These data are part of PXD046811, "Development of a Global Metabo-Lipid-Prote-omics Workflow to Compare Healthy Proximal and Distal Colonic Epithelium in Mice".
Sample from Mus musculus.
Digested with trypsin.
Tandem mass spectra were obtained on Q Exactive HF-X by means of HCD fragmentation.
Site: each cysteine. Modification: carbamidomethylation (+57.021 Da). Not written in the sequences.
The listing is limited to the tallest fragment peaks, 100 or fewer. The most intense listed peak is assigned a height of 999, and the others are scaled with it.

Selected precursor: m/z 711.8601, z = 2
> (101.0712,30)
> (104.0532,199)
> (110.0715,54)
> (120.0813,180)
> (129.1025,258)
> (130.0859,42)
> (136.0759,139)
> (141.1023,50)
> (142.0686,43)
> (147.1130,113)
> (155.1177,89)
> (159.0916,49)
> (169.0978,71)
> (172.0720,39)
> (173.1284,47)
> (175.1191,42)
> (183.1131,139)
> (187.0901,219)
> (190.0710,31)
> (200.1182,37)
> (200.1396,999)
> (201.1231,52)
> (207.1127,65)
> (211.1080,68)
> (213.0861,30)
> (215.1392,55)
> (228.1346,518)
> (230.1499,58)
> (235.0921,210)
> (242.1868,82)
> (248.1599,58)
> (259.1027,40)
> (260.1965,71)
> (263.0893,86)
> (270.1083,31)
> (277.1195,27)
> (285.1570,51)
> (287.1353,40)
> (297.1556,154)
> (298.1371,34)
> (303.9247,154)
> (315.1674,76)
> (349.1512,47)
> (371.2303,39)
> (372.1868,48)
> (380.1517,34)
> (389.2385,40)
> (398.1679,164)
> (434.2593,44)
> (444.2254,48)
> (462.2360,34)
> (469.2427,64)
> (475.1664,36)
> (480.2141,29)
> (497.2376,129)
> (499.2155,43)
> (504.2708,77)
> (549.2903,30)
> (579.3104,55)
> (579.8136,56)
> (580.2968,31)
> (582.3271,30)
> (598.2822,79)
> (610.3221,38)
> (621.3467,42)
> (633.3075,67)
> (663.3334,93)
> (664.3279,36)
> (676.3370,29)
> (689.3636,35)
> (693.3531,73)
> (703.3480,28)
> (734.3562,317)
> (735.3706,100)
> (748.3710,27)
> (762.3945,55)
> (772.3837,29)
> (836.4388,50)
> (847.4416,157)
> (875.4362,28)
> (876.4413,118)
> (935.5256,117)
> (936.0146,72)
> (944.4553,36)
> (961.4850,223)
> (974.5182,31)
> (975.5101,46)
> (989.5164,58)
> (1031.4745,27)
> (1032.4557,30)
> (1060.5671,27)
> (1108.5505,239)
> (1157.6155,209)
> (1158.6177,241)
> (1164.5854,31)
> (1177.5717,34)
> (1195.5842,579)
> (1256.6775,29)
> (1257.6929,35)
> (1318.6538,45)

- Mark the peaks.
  {"147.1130": "y1 +K", "260.1965": "y2 +L", "389.2385": "y3 +E", "504.2708": "y4 +D", "633.3075": "y5 +E", "734.3562": "y6 +T", "847.4416": "y7 +I", "961.4850": "y8 +N", "1108.5505": "y9 +F", "1195.5842": "y10 +S", "228.1346": "b2 +NL", "315.1674": "b3 +S", "462.2360": "b4 +F", "689.3636": "b6 +NI", "129.1025": "y1-H2O", "130.0859": "y1-NH3", "242.1868": "y2-H2O", "371.2303": "y3-H2O", "944.4553": "y8-NH3", "1177.5717": "y10-H2O", "211.1080": "b2-NH3", "297.1556": "b3-H2O", "298.1371": "b3-NH3", "444.2254": "b4-H2O", "200.1396": "a2", "703.3480": "precursor-NH3++", "173.1284": "int(LS-CO)", "183.1131": "int(LS-H2O)", "201.1231": "int(LS)", "215.1392": "int(IT)", "349.1512": "int(SFN)", "475.1664": "int(TEDE)", "120.0813": "immonium F"}

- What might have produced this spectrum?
  NLSFNITEDELK
Certainty: 99%
Further peaks fit a co-eluting peptide: MMSNGILKVPAINVNDSVTK, 3+, precursor 711.04. Ions: y2 248.1599, b2 263.0893, y4 434.2593, y5 549.2903, y6 663.3334, y8 876.4413, b9 974.5182, y10 1060.5671, y11 1157.6155, y12 1256.6775